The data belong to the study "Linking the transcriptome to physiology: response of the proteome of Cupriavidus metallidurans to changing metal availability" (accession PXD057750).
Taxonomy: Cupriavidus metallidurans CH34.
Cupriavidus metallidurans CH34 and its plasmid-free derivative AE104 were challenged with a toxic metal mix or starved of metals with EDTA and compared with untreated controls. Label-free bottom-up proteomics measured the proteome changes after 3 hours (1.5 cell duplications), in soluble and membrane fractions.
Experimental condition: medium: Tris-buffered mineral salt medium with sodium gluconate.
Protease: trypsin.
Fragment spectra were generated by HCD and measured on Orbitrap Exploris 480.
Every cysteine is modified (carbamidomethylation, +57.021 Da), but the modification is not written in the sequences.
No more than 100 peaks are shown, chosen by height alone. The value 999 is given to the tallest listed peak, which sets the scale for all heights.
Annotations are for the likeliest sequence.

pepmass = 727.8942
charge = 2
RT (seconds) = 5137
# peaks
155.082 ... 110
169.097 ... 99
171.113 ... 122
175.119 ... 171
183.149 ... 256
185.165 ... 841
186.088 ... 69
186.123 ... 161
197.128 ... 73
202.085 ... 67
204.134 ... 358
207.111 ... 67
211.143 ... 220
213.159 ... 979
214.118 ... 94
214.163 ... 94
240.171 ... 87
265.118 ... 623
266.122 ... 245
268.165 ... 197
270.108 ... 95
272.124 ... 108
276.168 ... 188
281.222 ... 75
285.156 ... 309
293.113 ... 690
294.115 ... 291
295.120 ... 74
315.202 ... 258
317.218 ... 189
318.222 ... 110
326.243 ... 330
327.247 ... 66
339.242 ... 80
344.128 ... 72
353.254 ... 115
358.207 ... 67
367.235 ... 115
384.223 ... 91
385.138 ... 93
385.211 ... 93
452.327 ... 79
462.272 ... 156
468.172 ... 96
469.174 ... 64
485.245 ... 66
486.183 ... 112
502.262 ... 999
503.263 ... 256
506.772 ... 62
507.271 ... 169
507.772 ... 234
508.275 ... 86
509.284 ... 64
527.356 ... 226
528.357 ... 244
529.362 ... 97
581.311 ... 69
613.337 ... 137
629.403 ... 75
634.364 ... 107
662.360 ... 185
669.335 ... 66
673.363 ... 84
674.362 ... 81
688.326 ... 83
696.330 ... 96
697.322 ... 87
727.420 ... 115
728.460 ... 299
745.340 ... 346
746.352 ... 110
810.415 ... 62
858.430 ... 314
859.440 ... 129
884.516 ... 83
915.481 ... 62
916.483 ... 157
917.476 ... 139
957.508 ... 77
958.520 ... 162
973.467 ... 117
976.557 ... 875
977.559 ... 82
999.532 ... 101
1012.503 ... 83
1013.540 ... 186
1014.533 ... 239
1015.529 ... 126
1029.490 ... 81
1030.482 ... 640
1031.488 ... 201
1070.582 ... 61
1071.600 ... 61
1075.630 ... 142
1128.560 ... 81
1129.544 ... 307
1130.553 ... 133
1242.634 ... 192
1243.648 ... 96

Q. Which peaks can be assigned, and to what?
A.
175.119,y1+ +R
276.168,y2+ +T
502.262,y4+ +PE
688.326,y6+ +AD
745.340,y7+ +G
858.430,y8+ +L
973.467,y9+ +N(deam)
1030.482,y10+ +G
1129.544,y11+ +V
1242.634,y12+ +L
213.159,b2+ +VI
326.243,b3+ +L
185.165,a2+
272.124,VGN(deam) internal
385.211,LVGN(deam) internal
214.163,b2+ 13C
327.247,b3+ 13C
503.263,y4+ 13C
859.440,y8+ 13C
1031.488,y10+ 13C
1130.553,y11+ 13C
1243.648,y12+ 13C

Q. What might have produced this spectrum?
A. {"VILVGN(deam)LGADPETR": "confident"}